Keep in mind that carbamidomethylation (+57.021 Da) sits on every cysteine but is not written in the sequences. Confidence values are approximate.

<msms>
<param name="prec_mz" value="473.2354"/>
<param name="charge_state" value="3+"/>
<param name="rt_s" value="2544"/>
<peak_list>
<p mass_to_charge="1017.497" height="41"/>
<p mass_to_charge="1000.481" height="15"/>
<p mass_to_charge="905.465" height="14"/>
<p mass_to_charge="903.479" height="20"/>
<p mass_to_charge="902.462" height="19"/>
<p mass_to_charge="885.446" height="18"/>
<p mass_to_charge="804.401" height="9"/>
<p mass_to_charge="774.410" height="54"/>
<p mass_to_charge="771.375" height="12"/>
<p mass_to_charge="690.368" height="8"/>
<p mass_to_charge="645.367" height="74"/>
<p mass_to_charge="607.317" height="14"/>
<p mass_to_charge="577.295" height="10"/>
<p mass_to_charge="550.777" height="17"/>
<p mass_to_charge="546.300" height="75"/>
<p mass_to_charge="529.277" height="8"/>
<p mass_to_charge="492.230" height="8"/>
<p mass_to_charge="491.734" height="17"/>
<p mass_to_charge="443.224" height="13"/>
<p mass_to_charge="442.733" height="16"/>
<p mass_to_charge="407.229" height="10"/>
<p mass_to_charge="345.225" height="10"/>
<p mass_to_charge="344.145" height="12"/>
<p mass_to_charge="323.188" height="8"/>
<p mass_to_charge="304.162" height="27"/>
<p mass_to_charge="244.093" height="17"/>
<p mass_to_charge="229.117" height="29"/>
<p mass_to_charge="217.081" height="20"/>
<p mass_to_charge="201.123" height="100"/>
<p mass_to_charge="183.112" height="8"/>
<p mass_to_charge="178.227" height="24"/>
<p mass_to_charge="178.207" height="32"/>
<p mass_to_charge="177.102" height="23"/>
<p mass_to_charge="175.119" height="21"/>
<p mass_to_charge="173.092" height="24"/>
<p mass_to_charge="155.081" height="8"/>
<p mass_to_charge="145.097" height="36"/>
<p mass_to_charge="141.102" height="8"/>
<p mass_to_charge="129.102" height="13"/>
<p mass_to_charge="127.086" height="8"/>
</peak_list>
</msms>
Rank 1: ATDLDQEVK[GG]ER - secure
Modified residues: a diglycine remnant of ubiquitin on K9
Elemental formula: C57H96N18O24
Monoisotopic mass: 1416.6845 Da
Taxon: Homo sapiens
Precursor neutral mass: 1416.684 Da
Ions assigned:
  201.123 internal-DL-28
  546.300 y3
  645.367 y4
  774.410 y5
  1017.497 y7
  145.097 a2
  229.117 internal-DL
  304.162 y2
  173.092 b2
  175.119 y1
  217.081 internal-TD
  902.462 y6
  885.446 y6-17
  244.093 internal-DQ
  442.733 y6-18^2
  443.224 y6-17^2
  344.145 internal-DLD
  529.277 y3-17
  155.081 b2-18
  323.188 y4^2

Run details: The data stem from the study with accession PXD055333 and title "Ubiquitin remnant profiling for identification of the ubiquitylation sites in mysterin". Taxon: Homo sapiens. The sample: strain: HEK293T; material: cells; genotype: mysterin RING finger mutant (H4014N) overexpression; extract: K-ε-GG ubiquitin remnant peptide enrichment. Enzyme: trypsin. Recorded with HCD fragmentation (instrument: Orbitrap Fusion Lumos).